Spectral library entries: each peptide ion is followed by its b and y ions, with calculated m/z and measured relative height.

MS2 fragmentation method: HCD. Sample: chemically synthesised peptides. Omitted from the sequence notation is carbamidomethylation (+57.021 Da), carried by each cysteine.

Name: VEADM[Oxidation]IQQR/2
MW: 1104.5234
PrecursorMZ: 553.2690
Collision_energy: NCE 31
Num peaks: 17
175.119 52 y1
229.118 100 b2
300.155 10 b3
303.178 26 y2
346.181 7 y5(2+)
403.695 7 y6(2+)
415.182 6 b4
431.236 40 y3
439.213 7 y7(2+)
544.320 36 y4
562.218 3 b5
675.302 1 b6
691.356 15 y5
806.383 29 y6
877.420 80 y7
931.419 1 b8
1006.462 17 y8

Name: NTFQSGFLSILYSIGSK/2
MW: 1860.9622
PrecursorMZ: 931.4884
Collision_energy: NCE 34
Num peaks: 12
147.113 78 y1
216.098 100 b2
291.166 96 y3
363.166 35 b3
491.282 80 y5
635.278 80 b6
654.346 31 y6
767.430 92 y7
967.546 57 y9
1080.630 55 y10
1284.720 49 y12
1371.752 81 y13

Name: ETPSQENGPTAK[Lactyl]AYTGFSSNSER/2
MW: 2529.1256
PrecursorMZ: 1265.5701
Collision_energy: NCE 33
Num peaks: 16
175.119 32 y1
391.194 9 y3
505.237 11 y4
592.269 21 y5
679.301 33 y6
826.369 11 y7
844.400 7 y15(2+)
883.390 50 y8
984.438 55 y9
1147.501 65 y10
1218.539 100 y11
1418.655 48 y12
1489.692 15 y13
1687.792 27 y15
1744.814 38 y16
1858.857 16 y17

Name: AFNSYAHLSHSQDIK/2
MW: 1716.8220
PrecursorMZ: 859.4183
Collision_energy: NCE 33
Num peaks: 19
147.113 45 y1
219.113 48 b2
260.197 85 y2
375.224 40 y3
420.188 29 b4
590.314 48 y5
672.310 23 b12(2+)
693.344 22 y12(2+)
727.373 46 y6
729.823 100 b13(2+)
791.347 52 b7
814.405 69 y7
904.431 39 b8
927.489 71 y8
1064.548 82 y9
1128.522 25 b10
1135.585 88 y10
1298.649 34 y11
1458.640 49 b13

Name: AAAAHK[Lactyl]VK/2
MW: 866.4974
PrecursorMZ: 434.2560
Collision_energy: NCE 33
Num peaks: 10
143.081 66 b2
147.113 15 y1
214.119 15 b3
246.181 2 y2
327.700 25 y5(2+)
361.203 2 b7(2+)
363.219 40 y6(2+)
654.393 64 y5
721.399 1 b7
725.430 100 y6

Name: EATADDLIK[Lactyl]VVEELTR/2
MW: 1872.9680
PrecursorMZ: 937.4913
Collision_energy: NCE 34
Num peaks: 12
175.119 30 y1
201.087 10 b2
518.293 14 y4
647.336 20 y5
716.310 13 b7
746.404 37 y6
845.473 48 y7
1045.589 100 y8
1158.673 47 y9
1271.757 21 y10
1386.784 22 y11
1501.811 28 y12

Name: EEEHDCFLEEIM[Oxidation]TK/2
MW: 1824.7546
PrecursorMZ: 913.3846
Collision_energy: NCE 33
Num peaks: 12
147.113 57 y1
248.160 100 y2
259.092 38 b2
388.135 9 b3
395.196 71 y3
508.280 40 y4
525.194 31 b4
637.323 29 y5
640.221 51 b5
766.365 22 y6
879.449 21 y7
1026.518 14 y8

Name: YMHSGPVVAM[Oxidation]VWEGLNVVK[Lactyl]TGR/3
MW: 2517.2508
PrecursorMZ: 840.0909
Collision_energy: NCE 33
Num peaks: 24
175.119 22 y1
232.140 18 y2
295.111 5 b2
316.690 4 y5(2+)
333.188 24 y3
432.170 12 b3
436.210 4 b8(2+)
471.729 12 b9(2+)
519.202 4 b4
533.304 34 y4
545.246 16 b10(2+)
576.224 5 b5
632.373 48 y5
731.441 17 y6
772.345 18 b7
845.484 49 y7
871.413 30 b8
942.450 24 b9
958.568 13 y8
1015.589 100 y9
1089.486 29 b10
1144.632 62 y10
1188.554 26 b11
1330.711 36 y11

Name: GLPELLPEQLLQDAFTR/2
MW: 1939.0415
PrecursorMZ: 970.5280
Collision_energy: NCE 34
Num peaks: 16
171.113 3 b2
175.119 13 y1
397.208 17 b4
423.235 6 y3
494.272 27 y4
510.292 30 b5
609.299 8 y5
623.376 9 b6
659.344 5 y11(2+)
737.358 7 y6
849.472 11 b8
850.442 12 y7
1091.584 5 y9
1220.627 5 y10
1317.680 100 y11
1430.764 11 y12